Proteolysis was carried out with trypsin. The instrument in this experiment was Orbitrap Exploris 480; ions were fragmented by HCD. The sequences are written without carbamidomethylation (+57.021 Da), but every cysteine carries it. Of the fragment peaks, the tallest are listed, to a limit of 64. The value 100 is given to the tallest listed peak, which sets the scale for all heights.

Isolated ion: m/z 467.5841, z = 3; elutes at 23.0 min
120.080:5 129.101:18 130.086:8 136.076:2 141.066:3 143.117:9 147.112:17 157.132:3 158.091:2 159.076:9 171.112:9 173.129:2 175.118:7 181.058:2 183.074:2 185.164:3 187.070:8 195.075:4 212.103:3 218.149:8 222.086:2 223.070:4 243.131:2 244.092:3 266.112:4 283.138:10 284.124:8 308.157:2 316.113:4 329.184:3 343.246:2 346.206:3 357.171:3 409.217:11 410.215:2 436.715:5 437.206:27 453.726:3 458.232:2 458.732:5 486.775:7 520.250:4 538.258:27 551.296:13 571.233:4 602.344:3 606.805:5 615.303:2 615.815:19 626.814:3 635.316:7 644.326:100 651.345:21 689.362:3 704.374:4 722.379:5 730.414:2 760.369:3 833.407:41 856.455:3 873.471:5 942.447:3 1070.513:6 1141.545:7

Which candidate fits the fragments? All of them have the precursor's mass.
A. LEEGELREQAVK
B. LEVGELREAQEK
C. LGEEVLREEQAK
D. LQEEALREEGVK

C, that is, LGEEVLREEQAK.

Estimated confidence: 0.99
Interpreted peaks: 644.326 -> y11^2 | 615.815 -> y10^2 | 129.101 -> y1-H2O | 147.112 -> y1 | 551.296 -> y9^2 | 171.112 -> b2 | 159.076 -> internal GE-CO | 143.117 -> a2 | 130.086 -> y1-NH3 | 218.149 -> y2 | 187.070 -> internal GE | 635.316 -> y11-H2O^2 | 486.775 -> y8^2 | 873.471 -> y7 | 606.805 -> y10-H2O^2 | 316.113 -> internal GEE | 329.184 -> y3-NH3 | 346.206 -> y3 | 856.455 -> y7-NH3